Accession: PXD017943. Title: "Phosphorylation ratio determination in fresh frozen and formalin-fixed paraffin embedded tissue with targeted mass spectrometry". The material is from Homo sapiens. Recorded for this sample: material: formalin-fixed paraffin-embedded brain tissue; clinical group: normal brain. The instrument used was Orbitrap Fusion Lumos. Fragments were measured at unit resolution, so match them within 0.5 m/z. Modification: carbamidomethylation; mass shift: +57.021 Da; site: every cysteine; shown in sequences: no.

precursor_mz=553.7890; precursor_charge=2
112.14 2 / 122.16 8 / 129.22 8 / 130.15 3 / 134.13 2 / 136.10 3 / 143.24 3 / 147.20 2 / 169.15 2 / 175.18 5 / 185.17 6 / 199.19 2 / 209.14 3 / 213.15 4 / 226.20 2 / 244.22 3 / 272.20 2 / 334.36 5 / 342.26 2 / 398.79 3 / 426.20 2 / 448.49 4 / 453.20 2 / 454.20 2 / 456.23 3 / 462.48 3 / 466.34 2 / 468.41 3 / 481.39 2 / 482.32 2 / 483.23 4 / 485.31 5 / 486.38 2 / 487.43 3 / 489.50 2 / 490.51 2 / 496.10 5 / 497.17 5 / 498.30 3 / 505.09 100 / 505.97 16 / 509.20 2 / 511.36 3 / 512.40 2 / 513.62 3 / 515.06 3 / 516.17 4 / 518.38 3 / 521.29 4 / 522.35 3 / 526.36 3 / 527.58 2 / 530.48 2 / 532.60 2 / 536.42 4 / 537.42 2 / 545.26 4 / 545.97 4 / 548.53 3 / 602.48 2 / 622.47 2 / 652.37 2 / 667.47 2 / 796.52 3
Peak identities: {"y1+ +R": 175.18, "y4+ +GPR": 485.31, "y5+ +S(ph)": 652.37, "b2+ +LV": 213.15, "b3+ +E": 342.26, "y6-H3PO4+": 667.47, "y7-H3PO4+": 796.52, "a2+": 185.17, "parent-H3PO4++": 505.09}
Candidate: LVEIS(ph)GPRR (confidence 99%)
Modifications: phosphorylation on S5; Theoretical neutral mass: 1105.5645 Da; Mass error: -1.0 ppm; Intensity explained: 42%; Cleavages seen: 5 of 8; Neutral mass: 1105.563 Da